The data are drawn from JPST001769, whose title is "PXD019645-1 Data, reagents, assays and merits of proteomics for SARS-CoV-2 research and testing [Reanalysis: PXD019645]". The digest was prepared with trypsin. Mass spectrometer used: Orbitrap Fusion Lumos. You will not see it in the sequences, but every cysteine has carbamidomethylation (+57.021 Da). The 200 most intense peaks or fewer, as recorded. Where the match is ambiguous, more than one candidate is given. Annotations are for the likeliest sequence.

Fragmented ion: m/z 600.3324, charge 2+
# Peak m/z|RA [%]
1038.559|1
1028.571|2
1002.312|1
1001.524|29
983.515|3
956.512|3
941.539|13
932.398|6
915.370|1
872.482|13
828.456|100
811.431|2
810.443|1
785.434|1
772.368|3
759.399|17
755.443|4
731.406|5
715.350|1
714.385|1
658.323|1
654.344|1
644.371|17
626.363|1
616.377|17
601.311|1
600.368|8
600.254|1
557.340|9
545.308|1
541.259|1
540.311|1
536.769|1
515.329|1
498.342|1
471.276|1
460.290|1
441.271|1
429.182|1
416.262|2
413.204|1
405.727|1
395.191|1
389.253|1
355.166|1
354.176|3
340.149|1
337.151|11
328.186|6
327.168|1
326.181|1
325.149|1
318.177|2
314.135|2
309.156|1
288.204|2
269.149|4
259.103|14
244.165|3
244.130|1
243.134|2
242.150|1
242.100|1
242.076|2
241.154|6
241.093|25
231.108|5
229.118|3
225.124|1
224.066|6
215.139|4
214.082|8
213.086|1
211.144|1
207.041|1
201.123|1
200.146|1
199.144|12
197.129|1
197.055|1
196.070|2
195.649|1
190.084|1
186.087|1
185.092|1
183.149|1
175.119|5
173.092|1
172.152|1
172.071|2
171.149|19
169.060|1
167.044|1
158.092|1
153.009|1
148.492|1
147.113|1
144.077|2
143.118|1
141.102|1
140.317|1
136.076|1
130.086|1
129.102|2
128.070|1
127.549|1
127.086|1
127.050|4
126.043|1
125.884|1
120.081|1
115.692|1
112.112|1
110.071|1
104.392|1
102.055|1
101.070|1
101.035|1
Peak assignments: 175.119 y1 +R; 288.204 y2 +L; 389.253 y3 +T; 460.290 y4 +A; 557.340 y5 +P; 644.371 y6 +S; 759.399 y7 +D; 872.482 y8 +L; 1001.524 y9 +E; 199.144 b2 +VV; 328.186 b3 +E; 441.271 b4 +L; 158.092 y1-NH3; 540.311 y5-NH3; 626.363 y6-H2O; 983.515 y9-H2O; 171.149 a2; 413.204 int. LDSP; 102.055 imm. E; 172.152 a2 iso1; 200.146 b2 iso1
Peptide call: VVELDSPATLR, firm, 99%
Chemical formula: C52H90N14O18
Monoisotopic mass: 1198.6558 Da
Explained intensity: 30%
Bond coverage: 9 of 10
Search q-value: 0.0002